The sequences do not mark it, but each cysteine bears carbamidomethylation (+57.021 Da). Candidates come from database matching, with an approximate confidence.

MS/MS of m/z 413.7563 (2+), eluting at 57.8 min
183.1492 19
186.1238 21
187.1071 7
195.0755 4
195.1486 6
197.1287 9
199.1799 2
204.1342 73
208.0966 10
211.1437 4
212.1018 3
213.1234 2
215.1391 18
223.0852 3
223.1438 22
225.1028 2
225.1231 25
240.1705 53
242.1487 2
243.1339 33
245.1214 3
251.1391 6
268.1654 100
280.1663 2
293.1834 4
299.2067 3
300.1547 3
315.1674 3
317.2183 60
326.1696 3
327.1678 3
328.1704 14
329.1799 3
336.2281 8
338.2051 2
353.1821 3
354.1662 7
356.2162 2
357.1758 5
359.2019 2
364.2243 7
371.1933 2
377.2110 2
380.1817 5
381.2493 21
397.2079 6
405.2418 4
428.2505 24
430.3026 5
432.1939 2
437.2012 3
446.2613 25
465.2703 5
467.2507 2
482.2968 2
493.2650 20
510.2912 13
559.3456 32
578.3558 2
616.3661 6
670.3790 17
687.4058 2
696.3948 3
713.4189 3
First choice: LPIGEIGK
ID confidence: toss-up, 55%
Could also be: LPGIEIGK - toss-up, 40%
Measured neutral mass: 825.498 Da
Ion assignments, assuming the first: 268.1654: internal PIG; 204.1342: y2; 317.2183: y3; 446.2613: y4; 428.2505: y4-H2O; 186.1238: y2-H2O; 381.2493: b4; 183.1492: a2; 510.2912: b5; 187.1071: y2-NH3; 397.2079: internal PIGE; 616.3661: y6; 357.1758: internal GEIG; 405.2418: precursor-NH3++; 211.1437: b2; 713.4189: y7; 300.1547: internal IGE; 299.2067: y3-H2O; 696.3948: y7-NH3; 482.2968: a5

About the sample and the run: Proteins were digested with trypsin. These are HCD spectra acquired on Q Exactive.